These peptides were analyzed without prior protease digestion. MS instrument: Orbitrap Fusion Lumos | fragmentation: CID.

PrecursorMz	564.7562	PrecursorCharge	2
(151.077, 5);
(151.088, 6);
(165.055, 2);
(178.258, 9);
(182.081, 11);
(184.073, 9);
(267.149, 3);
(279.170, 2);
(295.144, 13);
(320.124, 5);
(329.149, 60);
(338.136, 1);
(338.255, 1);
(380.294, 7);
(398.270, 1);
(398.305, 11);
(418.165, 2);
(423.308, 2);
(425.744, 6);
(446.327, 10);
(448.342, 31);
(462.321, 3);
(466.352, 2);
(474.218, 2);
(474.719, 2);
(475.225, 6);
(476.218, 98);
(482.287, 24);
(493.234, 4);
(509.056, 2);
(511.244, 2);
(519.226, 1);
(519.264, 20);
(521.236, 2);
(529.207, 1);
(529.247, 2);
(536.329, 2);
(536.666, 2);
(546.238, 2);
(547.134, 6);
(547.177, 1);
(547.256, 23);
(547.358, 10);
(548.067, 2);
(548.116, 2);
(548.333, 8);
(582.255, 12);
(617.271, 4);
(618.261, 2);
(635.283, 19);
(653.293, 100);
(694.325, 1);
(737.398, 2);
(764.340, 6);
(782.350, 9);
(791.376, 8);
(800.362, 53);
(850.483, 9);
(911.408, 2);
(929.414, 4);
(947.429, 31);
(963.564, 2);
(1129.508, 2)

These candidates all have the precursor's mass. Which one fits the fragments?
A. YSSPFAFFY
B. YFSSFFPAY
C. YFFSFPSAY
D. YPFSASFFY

Option A.

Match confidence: 99%
Explained peaks: 653.29 -> b6, 476.22 -> y3, 329.15 -> y2, 800.36 -> b7, 947.43 -> b8, 547.26 -> y4, 635.28 -> b6-H2O, 295.14 -> int(FF), 582.26 -> b5, 182.08 -> y1, 782.35 -> b7-H2O, 791.38 -> y6, 320.12 -> b3-H2O, 929.41 -> b8-H2O, 267.15 -> int(FF-CO), 529.25 -> y4-H2O, 694.33 -> y5, 338.14 -> b3